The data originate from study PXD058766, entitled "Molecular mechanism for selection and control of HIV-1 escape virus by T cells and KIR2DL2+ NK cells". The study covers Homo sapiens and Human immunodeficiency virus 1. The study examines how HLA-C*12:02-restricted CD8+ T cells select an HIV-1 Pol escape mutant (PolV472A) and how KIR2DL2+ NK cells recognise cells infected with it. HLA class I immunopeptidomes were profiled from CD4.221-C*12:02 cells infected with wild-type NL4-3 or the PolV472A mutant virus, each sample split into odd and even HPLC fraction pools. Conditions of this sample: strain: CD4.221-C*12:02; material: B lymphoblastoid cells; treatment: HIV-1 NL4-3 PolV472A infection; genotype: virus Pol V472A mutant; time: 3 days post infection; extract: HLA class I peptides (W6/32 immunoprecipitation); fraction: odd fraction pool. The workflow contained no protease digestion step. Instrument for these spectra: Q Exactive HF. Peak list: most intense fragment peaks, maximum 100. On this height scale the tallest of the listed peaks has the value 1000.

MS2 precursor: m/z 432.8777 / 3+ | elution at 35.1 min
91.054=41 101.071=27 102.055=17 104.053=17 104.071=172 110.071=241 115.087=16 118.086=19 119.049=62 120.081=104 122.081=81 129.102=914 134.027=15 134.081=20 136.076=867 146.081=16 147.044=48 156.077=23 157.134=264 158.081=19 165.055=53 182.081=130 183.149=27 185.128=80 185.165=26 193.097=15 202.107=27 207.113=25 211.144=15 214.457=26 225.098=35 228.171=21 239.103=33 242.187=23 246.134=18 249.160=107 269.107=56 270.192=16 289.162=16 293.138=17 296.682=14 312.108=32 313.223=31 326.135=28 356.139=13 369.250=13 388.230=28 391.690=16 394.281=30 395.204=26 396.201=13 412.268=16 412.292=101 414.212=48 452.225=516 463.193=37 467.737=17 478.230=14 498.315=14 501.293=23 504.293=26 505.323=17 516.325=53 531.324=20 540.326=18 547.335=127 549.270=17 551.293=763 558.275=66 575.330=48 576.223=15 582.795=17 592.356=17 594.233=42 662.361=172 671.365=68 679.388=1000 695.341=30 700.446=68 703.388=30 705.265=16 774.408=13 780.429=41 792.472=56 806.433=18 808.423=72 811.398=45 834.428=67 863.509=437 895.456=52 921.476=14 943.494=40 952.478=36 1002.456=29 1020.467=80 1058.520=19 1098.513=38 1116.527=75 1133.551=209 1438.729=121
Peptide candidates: {"YLRAAQMHSGY": 0.99}
PTMs: none; Elemental formula: C57H85N17O16S; Precursor error: +2.4 ppm; Protein match: RNA-binding protein 14 (RBM14, Q96PK6); Protein positions: 655-665; Species: Homo sapiens; Observed mass: 1295.611 Da; Order not fixed by the main ion series: R3-A4
Annotation: 101.07 (imm(Q)), 104.05 (imm(M)), 110.07 (imm(H)), 136.08 (imm(Y)), 182.08 (y1+), 239.10 (y2+), 249.16 (a2+), 326.14 (y3+), 356.14 (internal MHS), 412.27 (internal LRAA), 463.19 (y4+), 504.29 (b4+), 547.34 (a5+), 549.27 (b10-H2O++), 558.28 (b10++), 575.33 (b5+), 576.22 (y5-H2O+), 594.23 (y5+), 703.39 (b6+), 705.27 (y6-NH3+), 806.43 (a7+), 834.43 (b7+), 1002.46 (y9-H2O+), 1020.47 (y9+), 1058.52 (b9+), 1098.51 (b10-NH3+), 1116.53 (y10-NH3+), 1133.55 (y10+)